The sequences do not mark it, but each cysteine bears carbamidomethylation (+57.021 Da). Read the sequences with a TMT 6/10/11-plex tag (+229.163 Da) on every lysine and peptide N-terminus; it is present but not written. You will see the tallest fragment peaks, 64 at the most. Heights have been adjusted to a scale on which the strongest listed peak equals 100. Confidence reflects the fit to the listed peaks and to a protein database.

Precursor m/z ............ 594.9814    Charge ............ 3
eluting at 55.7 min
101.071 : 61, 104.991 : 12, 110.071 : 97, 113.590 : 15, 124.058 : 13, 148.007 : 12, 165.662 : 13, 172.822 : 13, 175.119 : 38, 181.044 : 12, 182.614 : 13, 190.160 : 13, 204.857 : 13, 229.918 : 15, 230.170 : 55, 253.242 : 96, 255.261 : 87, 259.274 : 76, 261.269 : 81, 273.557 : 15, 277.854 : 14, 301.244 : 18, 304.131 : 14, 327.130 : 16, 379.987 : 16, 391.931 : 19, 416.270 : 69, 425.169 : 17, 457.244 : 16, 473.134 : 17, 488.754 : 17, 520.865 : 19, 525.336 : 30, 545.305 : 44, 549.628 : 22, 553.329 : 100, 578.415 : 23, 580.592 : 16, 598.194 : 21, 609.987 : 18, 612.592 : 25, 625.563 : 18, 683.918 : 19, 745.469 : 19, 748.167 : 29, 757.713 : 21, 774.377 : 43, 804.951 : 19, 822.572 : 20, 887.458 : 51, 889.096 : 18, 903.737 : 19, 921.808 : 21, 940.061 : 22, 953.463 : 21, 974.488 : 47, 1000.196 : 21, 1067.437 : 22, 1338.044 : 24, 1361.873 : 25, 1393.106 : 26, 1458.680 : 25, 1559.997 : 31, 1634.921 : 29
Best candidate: VSHQQSLNDQLER
Confidence: 99%
Intensity explained: 35%; Bond coverage: 7 of 12; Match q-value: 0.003; From protein: Coiled-coil domain-containing protein 41 (MGAL_10B062091, A0A8B6HK55); Residues: 498-510
Fragment matches:
101.071 : 61 = immonium Q, 104.991 : 12 = unknown, 110.071 : 97 = immonium H, 113.590 : 15 = unknown, 124.058 : 13 = unknown, 148.007 : 12 = unknown, 165.662 : 13 = unknown, 172.822 : 13 = unknown, 175.119 : 38 = y1, 181.044 : 12 = unknown, 182.614 : 13 = unknown, 190.160 : 13 = unknown, 204.857 : 13 = unknown, 229.918 : 15 = unknown, 230.170 : 55 = intact tag, 253.242 : 96 = unknown, 255.261 : 87 = unknown, 259.274 : 76 = unknown, 261.269 : 81 = unknown, 273.557 : 15 = unknown, 277.854 : 14 = unknown, 301.244 : 18 = a1, 304.131 : 14 = unknown, 327.130 : 16 = unknown, 379.987 : 16 = unknown, 391.931 : 19 = unknown, 416.270 : 69 = b2, 425.169 : 17 = unknown, 457.244 : 16 = int(QQSL), 473.134 : 17 = unknown, 488.754 : 17 = unknown, 520.865 : 19 = unknown, 525.336 : 30 = a3, 545.305 : 44 = y4, 549.628 : 22 = unknown, 553.329 : 100 = b3, 578.415 : 23 = unknown, 580.592 : 16 = unknown, 598.194 : 21 = unknown, 609.987 : 18 = unknown, 612.592 : 25 = unknown, 625.563 : 18 = unknown, 683.918 : 19 = unknown, 745.469 : 19 = unknown, 748.167 : 29 = unknown, 757.713 : 21 = unknown, 774.377 : 43 = y6, 804.951 : 19 = unknown, 822.572 : 20 = unknown, 887.458 : 51 = y7, 889.096 : 18 = unknown, 903.737 : 19 = unknown, 921.808 : 21 = unknown, 940.061 : 22 = unknown, 953.463 : 21 = unknown, 974.488 : 47 = y8, 1000.196 : 21 = unknown, 1067.437 : 22 = unknown, 1338.044 : 24 = unknown, 1361.873 : 25 = unknown, 1393.106 : 26 = unknown, 1458.680 : 25 = unknown, 1559.997 : 31 = unknown, 1634.921 : 29 = unknown

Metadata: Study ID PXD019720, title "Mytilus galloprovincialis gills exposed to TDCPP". Sampled organism(s): Mytilus galloprovincialis. Digested with trypsin. The spectra were recorded on LTQ Orbitrap Elite.